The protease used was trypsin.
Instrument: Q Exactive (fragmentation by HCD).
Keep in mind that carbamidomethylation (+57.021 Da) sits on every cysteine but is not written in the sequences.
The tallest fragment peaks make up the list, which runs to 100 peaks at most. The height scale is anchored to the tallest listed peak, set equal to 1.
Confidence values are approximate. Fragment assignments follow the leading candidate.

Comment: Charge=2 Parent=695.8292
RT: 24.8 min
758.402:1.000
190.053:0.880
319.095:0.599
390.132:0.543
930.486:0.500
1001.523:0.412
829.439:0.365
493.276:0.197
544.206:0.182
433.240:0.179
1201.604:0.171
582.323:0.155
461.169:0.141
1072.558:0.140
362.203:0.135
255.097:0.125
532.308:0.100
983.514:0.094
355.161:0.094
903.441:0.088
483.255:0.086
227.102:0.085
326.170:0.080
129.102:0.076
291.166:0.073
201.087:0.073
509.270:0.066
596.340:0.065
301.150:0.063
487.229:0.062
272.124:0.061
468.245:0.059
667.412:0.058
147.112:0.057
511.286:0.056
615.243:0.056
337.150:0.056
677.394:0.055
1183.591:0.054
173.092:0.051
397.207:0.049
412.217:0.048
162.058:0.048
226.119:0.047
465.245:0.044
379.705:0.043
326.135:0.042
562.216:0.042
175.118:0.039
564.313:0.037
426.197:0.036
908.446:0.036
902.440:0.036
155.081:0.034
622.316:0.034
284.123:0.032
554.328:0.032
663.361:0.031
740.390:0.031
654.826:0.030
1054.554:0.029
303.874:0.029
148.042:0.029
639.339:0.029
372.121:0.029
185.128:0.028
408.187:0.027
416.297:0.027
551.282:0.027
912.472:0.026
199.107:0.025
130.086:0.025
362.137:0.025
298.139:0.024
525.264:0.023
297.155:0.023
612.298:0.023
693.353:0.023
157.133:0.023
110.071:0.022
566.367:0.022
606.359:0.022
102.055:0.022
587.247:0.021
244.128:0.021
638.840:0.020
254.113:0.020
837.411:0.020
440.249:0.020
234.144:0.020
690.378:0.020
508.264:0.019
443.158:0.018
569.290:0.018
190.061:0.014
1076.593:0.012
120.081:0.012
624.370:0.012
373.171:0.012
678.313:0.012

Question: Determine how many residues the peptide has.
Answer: A total of 14 residues.

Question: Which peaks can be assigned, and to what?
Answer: {"102.06": "immonium E", "129.10": "y1-H2O", "130.09": "y1-NH3", "147.11": "y1", "155.08": "AT-H2O internal", "162.06": "a1", "173.09": "AT internal", "190.05": "b1", "199.11": "PE-CO internal", "201.09": "EA internal", "226.12": "AAT-H2O internal", "227.10": "PE internal", "234.14": "y2", "244.13": "AAT internal", "254.11": "EAA-H2O internal", "255.10": "b2-CH4SO", "272.12": "EAA internal", "291.17": "y3", "298.14": "APE internal", "319.10": "b2", "326.14": "b3-CH4SO", "326.17": "PEV internal", "362.14": "a3", "362.20": "y4", "372.12": "b3-H2O", "373.17": "EAAT internal", "379.71": "y8++", "390.13": "b3", "397.21": "APEV internal", "433.24": "y5", "443.16": "b4-H2O", "461.17": "b4", "468.25": "PEVAA internal", "525.26": "PEVAAG internal", "532.31": "y6", "544.21": "b5-H2O", "562.22": "b5", "615.24": "b6-H2O", "740.39": "y8-H2O", "758.40": "y8", "829.44": "y9", "912.47": "y10-H2O", "930.49": "y10", "983.51": "y11-H2O", "1001.52": "y11", "1054.55": "y12-H2O", "1072.56": "y12", "1183.59": "y13-H2O", "1201.60": "y13"}

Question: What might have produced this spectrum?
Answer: (+42.01)-M(+15.99)EAATAPEVAAGSK
Assignment confidence: 99%
Not ruled out: none in contention